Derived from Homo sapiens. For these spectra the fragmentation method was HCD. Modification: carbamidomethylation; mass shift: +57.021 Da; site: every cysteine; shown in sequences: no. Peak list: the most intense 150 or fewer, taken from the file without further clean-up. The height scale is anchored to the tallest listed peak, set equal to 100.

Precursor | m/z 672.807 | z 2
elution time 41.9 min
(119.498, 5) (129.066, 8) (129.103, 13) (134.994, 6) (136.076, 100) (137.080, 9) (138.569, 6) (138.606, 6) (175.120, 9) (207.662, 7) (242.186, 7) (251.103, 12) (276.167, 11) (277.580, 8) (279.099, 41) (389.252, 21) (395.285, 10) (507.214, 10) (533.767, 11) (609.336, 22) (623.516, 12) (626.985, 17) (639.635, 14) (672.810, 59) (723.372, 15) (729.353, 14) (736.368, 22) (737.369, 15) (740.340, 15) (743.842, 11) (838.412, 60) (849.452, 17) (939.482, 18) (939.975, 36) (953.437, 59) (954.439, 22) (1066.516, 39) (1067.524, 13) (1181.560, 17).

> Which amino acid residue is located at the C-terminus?
Arginine, R.

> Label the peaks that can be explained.
175.120	y1 +R
276.167	y2 +T
389.252	y3 +I
609.336	y5 +GY
838.412	y7 +ND
953.437	y8 +D
1066.516	y9 +L
533.767	y9++
1181.560	y10 +D
279.099	b2 +YD
507.214	b4 +LD
251.103	a2
672.810	precursor++
136.076	immonium Y
137.080	immonium Y M+1
954.439	y8 M+1
1067.524	y9 M+1

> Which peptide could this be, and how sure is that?
1. YDLDNDGYITR (99%)

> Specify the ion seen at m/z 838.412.
Peak at m/z 838.412, assigned y7: the last 7 residues (NDGYITR), charge 1+.

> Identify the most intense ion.
m/z: 136.076 | Ion: immonium Y | Description: the immonium ion of tyrosine

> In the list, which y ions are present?
y1, y2, y3, y5, y7, y8, y9 and y10.